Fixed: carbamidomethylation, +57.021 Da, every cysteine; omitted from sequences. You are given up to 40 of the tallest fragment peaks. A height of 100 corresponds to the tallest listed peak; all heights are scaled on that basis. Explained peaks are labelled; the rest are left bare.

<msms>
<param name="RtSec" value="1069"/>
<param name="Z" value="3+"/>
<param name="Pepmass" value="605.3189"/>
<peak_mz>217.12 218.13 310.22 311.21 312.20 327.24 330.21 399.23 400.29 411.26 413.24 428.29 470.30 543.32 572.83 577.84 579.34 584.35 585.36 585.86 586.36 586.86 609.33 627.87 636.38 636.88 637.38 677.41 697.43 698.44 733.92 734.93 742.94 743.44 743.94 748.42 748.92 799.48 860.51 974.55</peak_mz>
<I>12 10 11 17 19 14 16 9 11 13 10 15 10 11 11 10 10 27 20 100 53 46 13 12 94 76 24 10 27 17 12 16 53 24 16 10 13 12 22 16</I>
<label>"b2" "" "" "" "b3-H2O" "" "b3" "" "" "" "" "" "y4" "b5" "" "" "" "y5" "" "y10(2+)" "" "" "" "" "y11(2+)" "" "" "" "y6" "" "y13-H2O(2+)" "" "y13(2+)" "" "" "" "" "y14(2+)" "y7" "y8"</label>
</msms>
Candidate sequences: {"DTLNVTPVNYLNSVHK": "99%"}
Calculated mass: 1812.9370 Da; Share of listed intensity explained: 47%; Bonds covered: 9 of 15; Protein match: Autophagy-related protein 21 (ATG21, Q02887); Stretches of unproven order: D1-T2, N4-V5, P7-V8, S13-K16

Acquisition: Sample species: Saccharomyces cerevisiae. The sample: strain: BY4741; material: isolated vacuoles; genotype: wild type; time: stationary phase. Protein cleavage by trypsin. Fragment m/z values are accurate only to about 0.5.